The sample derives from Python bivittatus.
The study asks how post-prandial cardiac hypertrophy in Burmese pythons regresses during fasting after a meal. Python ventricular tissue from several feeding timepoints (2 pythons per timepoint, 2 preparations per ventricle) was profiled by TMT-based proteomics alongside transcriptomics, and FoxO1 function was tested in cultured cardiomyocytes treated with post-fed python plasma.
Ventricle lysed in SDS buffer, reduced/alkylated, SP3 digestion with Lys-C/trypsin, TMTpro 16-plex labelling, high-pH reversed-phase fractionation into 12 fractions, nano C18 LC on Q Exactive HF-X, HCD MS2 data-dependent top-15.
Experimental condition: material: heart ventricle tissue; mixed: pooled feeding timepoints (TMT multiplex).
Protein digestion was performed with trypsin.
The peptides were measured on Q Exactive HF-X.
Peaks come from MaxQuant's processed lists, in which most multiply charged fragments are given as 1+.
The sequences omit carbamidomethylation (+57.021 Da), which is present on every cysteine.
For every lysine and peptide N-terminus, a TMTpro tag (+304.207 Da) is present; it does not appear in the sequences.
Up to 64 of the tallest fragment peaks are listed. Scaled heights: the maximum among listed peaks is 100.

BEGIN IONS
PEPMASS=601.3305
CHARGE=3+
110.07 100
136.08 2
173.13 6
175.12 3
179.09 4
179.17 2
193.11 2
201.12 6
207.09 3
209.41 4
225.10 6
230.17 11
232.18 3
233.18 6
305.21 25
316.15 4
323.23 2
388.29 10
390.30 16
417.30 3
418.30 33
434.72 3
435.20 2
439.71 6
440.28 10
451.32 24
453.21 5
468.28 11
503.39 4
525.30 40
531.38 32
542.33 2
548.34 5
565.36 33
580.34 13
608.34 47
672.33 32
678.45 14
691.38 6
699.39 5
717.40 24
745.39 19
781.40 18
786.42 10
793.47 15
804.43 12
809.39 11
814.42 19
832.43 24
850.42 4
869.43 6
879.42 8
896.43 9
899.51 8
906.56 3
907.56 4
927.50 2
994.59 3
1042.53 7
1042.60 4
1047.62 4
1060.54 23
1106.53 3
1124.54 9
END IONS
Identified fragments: 110.07 = immonium H | 608.34 = b3-CH4SO | 525.30 = b2 | 565.36 = y2 | 672.33 = b3 | 305.21 = intact tag | 832.43 = b5-CH4SO | 451.32 = y1 | 1060.54 = b7-CH4SO | 745.39 = b4-CH4SO | 781.40 = a4 | 793.47 = y4 | 678.45 = y3 | 809.39 = b4 | 468.28 = b1 | 440.28 = a1 | 1124.54 = b7 | 896.43 = b5 | 201.12 = internal-SL | 225.10 = internal-HS | 173.13 = internal-SL-CO | 439.71 = b5-H2O^2+ | 548.34 = y2-NH3 | 453.21 = internal-HSLD | 316.15 = internal-SLD | 906.56 = y5 | 1106.53 = b7-H2O | 207.09 = internal-HS-H2O | 136.08 = immonium Y
Putative IDs: {"YGM[+15.9949]HSLDINK": "99%"}
Chemical formula: C67[13C]14H130N16[15N]4O23S; Calculated monoisotopic mass: 1800.9690 Da; Cleavages seen: 9 of 9; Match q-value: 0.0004; Source protein: Myomesin-1-like (LOC103061972, A0A9F2QWU4); Location: 317-326; Protein's organism: Python bivittatus